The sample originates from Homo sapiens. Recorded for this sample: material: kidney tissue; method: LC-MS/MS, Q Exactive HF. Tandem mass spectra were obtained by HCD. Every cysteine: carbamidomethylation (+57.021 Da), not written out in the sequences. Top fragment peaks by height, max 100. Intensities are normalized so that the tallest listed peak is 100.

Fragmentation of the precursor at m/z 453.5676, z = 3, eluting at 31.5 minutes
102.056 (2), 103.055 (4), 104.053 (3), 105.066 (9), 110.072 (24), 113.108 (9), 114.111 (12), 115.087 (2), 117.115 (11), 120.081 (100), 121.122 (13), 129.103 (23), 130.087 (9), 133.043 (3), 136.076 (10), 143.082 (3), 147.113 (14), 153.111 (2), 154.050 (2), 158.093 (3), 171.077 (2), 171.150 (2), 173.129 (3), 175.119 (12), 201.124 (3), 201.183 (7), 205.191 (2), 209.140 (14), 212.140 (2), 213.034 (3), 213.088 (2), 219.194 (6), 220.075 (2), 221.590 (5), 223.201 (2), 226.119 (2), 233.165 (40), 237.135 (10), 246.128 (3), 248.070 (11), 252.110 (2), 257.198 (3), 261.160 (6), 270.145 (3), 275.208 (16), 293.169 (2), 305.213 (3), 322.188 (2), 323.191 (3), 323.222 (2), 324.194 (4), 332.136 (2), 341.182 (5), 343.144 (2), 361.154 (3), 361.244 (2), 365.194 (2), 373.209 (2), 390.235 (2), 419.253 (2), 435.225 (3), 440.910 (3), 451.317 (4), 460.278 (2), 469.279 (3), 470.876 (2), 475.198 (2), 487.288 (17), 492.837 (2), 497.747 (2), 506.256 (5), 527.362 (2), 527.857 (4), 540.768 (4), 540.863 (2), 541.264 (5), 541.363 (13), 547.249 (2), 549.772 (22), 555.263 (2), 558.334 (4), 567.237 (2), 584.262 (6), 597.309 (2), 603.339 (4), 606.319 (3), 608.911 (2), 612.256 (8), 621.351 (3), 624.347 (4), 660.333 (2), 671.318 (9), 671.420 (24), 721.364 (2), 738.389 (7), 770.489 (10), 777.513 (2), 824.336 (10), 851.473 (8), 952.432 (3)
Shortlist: {"FLSCLNHPDKK": "99%"}
Calculated mass: 1357.6813 Da
Error: -0.2 ppm
Matched intensity: 54%
Backbone bonds with an ion: 10 of 10
Protein match: Ataxin-10 (ATXN10, Q9UBB4)
Species: Homo sapiens
Neutral mass: 1357.681 Da
Peak assignments: y1 (147.113), y2 (275.208), y3 (390.235), y4 (487.288), y5 (624.347), y6 (738.389), y7 (851.473), y8(2+) (506.256), y9(2+) (549.772), y10(2+) (606.319), b2 (261.160), y1-H2O (129.103), y1-NH3 (130.087), y2-H2O (257.198), y3-NH3 (373.209), y4-H2O (469.279), y6-NH3 (721.364), y8-NH3(2+) (497.747), y9-H2O(2+) (540.768), y9-NH3(2+) (541.264), y10-H2O(2+) (597.309), b8-NH3 (952.432), a2 (233.165), LS-CO internal (173.129), LS internal (201.124), PD internal (213.088), SC-CO internal (220.075), SC internal (248.070), NH internal (252.110), PDK internal (341.182), LSC-H2O internal (343.144), LSC internal (361.154), LNH internal (365.194), SCLN internal (475.198), immonium H (110.072), immonium F (120.081), immonium C(cam) (133.043)